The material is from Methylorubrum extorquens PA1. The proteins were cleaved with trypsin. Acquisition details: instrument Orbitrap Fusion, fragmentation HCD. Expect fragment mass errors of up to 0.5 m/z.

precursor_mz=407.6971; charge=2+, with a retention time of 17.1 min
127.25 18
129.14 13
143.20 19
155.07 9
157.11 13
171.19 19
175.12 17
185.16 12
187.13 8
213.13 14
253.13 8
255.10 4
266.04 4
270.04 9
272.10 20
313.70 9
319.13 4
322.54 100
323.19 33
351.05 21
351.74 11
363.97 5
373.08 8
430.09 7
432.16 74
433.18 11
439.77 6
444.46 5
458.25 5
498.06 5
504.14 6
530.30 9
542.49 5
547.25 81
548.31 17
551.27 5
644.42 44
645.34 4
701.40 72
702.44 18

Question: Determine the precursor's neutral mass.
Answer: A neutral mass of 813.380 Da follows from (m/z − 1.00728) × 2.

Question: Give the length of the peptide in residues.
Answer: A total of 7 residues.

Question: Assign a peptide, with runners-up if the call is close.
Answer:
#1 IGPDC(cam)PR (confident)

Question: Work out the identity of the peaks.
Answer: y1 at 175.12 | y2 at 272.10 | y3 at 432.16 | y4 at 547.25 | y5 at 644.42 | y5++ at 322.54 | y6 at 701.40 | b2 at 171.19 | y1-H2O at 157.11 | y2-NH3 at 255.10 | y4-NH3 at 530.30 | a2 at 143.20 | y3 iso1 at 433.18 | y4 iso1 at 548.31 | y5 iso1 at 645.34 | y6 iso1 at 702.44

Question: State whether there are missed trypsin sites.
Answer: No missed cleavages.

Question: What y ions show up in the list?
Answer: y1, y2, y3, y4, y5 and y6.

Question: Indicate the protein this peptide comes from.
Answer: Aldo/keto reductase (KEC54_26815, A0AAX3WEL7), residues 132 to 138; the same sequence is also encoded elsewhere (other genes: 1).

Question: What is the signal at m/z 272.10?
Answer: At m/z 272.10 the ion is y2, which denotes the last 2 residues (PR), charge 1+.